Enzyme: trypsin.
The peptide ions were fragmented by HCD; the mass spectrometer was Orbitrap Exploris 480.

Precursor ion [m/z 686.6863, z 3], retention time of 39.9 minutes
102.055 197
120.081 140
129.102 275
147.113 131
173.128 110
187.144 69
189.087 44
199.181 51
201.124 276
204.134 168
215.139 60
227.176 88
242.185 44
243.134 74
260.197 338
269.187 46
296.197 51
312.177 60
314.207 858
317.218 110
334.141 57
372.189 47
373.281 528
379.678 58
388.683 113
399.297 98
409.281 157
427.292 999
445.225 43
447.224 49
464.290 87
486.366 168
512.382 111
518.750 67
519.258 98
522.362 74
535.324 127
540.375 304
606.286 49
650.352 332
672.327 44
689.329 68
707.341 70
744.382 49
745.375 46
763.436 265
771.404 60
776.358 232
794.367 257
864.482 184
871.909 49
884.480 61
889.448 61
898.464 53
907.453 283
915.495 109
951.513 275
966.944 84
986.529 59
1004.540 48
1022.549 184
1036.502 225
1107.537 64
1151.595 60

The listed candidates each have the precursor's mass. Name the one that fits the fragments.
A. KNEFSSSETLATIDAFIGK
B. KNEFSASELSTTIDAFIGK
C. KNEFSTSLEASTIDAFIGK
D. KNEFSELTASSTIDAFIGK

Select C (KNEFSTSLEASTIDAFIGK). Matched b and y ions: 11 for A, 11 for B, 20 for C and 13 for D.

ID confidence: 0.99
Annotated peaks: 650.352 y6, 907.453 b8, 951.513 y9, 129.102 y1-H2O, 763.436 y7, 794.367 b7, 776.358 b7-H2O, 1036.502 b9, 102.055 imm E, 1022.549 y10, 864.482 y8, 204.134 y2, 120.081 imm F, 147.113 y1, 535.324 y5, 388.683 b7-H2O(2+), 317.218 y3, 519.258 b4, 464.290 y4, 707.341 b6, 689.329 b6-H2O, 518.750 b9(2+), 1107.537 b10, 889.448 b8-H2O, 1151.595 y11, 334.141 internal-DAF, 606.286 b5, 447.224 internal-IDAF, 1004.540 y10-H2O, 372.189 b3, 445.225 b8-H2O(2+)